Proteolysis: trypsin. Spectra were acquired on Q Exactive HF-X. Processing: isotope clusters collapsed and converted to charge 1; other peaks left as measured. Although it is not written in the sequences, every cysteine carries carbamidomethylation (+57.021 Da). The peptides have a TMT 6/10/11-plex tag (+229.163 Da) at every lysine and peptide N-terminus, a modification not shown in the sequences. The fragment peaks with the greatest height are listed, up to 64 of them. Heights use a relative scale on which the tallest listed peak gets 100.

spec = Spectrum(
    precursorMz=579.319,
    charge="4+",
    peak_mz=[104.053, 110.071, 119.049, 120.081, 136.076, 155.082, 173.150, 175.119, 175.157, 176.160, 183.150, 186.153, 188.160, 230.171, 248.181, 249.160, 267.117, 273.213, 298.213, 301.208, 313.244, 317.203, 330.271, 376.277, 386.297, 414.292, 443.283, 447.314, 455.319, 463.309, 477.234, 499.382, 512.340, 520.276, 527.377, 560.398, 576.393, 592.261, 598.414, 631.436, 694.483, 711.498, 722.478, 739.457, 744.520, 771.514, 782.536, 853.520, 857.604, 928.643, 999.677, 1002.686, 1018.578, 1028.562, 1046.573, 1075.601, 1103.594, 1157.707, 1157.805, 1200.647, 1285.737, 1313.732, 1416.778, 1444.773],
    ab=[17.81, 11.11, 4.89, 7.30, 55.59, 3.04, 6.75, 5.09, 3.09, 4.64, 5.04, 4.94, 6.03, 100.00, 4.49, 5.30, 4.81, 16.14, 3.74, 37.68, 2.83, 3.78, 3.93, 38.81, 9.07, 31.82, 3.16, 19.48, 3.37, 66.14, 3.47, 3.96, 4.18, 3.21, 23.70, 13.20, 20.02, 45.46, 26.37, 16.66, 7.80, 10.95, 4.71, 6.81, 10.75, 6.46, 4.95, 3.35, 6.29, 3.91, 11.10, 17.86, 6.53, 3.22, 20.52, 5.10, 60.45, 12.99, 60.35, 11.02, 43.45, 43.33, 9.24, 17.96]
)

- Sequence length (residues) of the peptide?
  A total of 14 residues.

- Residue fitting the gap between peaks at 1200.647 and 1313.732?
  Observed 113.085, residue mass 113.084, matched to leucine or isoleucine (L/I).

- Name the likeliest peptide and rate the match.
  SCDPKGPLMMYISK - 99%

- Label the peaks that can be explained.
  230.171: intact tag, 463.309: y2+, 1103.594: b6+, 136.076: immonium Y, 592.261: b3+, 1285.737: a8+, 1313.732: b8+, 376.277: y1+, 1046.573: b5+, 576.393: y3+, 1444.773: b9+, 104.053: immonium M, 1200.647: b7+, 1416.778: a9+, 739.457: y4+, 1018.578: a5+, 1075.601: a6+, 722.478: internal-PKGPL, 512.340: internal-PKG, 317.203: b1+, 477.234: b2+, 853.520: internal-PKGPLM, 1028.562: b5-H2O+

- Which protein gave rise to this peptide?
  Elongation factor 2 (EEF2, P13639), residues 387 to 400.

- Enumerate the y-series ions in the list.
  y1, y2, y3 and y4.

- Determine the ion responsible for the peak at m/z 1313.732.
  m/z 1313.732 = b8+; the first 8 residues (SCDPKGPL), charge 1+.